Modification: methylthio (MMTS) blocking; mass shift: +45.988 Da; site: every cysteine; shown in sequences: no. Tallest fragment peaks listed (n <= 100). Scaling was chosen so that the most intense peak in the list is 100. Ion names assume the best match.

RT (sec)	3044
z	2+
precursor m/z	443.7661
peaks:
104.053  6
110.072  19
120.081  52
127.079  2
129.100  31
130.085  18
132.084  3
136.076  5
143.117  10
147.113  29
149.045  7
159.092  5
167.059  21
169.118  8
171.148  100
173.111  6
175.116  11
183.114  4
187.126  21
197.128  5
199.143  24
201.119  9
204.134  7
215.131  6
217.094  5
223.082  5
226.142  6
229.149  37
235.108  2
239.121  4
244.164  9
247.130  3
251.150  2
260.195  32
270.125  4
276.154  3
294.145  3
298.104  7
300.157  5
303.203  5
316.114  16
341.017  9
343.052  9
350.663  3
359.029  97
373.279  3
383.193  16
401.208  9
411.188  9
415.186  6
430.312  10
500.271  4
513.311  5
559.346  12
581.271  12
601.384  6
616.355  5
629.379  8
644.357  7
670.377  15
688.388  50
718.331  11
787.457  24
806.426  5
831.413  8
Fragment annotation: 147.113 = y1 +K, 260.195 = y2 +L, 373.279 = y3 +I, 559.346 = y5 +EG, 688.388 = y6 +E, 787.457 = y7 +V, 199.143 = b2 +VV, 130.085 = y1-NH3, 670.377 = y6-H2O, 171.148 = a2, 298.104 = EEG-H2O internal, 300.157 = EGI internal, 316.114 = EEG internal
Possible sequences:
1. VVEEGILK 99%
Theoretical neutral mass: 885.5171 Da; Error: +0.6 ppm; Explained intensity: 37%; Cleavages seen: 6 of 7; Protein: Catenin alpha-1 (CTNNA1, A0A8V0XTR4); Location: 156-163; Organism: Gallus gallus; Order not shown by the fragments: E4-G5

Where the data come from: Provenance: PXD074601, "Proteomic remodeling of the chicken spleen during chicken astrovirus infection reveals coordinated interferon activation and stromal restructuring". The sample was taken from Gallus gallus. The sample: strain: specific-pathogen-free White Leghorn; material: spleen; time: 4 days post-infection. The peptides result from digestion with trypsin. Acquisition was done on Q Exactive.